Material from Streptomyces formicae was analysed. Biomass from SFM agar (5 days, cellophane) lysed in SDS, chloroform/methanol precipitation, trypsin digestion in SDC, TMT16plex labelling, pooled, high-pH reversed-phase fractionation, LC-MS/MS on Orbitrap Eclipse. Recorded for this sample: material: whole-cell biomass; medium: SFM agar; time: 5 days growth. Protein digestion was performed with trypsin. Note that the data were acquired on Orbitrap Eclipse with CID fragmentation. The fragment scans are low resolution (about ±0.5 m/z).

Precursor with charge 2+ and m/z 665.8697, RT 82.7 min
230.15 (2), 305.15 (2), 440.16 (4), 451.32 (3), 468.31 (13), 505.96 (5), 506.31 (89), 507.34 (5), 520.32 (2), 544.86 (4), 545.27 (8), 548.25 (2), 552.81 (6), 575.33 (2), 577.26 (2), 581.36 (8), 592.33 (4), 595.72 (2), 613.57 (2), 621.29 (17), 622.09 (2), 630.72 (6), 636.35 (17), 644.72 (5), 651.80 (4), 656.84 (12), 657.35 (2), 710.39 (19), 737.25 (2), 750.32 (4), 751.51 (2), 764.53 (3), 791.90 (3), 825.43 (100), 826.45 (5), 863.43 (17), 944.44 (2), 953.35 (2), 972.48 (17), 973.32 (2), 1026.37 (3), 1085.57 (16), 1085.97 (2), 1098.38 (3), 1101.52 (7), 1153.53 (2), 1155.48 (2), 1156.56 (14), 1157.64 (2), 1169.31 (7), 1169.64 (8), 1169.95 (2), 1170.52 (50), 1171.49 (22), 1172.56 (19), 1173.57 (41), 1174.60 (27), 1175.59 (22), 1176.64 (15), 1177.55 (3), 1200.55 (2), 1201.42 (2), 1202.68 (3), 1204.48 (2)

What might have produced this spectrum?
(+304.21)-YLEDFIAR
Estimated probability: 99%
Competing matches: nothing close

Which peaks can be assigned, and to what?
* 825.43 = b4
* 506.31 = y4
* 710.39 = b3
* 972.48 = b5
* 621.29 = y5
* 863.43 = y7
* 1085.57 = b6
* 1156.56 = b7
* 468.31 = b1
* 656.84 = parent-H2O++
* 581.36 = b2
* 507.34 = y4 M+1
* 826.45 = b4 M+1
* 750.32 = y6
* 1157.64 = b7 M+1
* 751.51 = y6 M+1
* 622.09 = y5 M+1
* 973.32 = b5 M+1

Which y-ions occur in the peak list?
y4, y5, y6 and y7.

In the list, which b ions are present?
b1, b2, b3, b4, b5, b6 and b7.